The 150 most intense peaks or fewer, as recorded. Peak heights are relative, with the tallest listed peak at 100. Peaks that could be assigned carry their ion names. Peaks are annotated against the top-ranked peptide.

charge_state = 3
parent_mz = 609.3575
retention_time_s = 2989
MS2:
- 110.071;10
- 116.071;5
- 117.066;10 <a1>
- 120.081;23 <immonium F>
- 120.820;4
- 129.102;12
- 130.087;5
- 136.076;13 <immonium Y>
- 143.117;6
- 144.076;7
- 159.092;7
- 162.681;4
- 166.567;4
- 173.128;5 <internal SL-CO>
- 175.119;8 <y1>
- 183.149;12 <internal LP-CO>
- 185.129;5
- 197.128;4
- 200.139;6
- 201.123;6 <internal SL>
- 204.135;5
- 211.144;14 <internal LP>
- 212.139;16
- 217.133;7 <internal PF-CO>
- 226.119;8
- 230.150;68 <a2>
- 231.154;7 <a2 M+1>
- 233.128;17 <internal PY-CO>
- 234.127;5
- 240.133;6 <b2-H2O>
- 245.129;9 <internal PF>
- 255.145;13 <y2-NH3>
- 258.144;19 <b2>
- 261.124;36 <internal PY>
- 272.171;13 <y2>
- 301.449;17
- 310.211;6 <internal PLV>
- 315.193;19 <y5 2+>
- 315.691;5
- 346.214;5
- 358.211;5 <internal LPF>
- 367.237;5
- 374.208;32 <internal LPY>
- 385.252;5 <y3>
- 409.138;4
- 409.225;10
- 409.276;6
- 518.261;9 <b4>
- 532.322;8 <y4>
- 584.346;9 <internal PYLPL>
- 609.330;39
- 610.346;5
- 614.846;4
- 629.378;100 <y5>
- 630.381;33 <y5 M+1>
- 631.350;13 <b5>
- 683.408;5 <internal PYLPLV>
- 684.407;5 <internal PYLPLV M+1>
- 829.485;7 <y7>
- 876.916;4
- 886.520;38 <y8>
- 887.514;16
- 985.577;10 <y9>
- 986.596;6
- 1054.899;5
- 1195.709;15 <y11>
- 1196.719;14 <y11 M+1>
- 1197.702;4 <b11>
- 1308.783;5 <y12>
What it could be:
1. [Carbamidomethyl]-SLPYLPLVGSLPFLPR: 70%
Observed mass: 1825.051 Da

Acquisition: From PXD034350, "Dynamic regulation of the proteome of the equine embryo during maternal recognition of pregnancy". Origin (species): Equus caballus. Conditions of this sample: material: embryo (conceptus). Protease for the digest: trypsin. The measurements used Q Exactive HF as the mass spectrometer and HCD for fragmentation.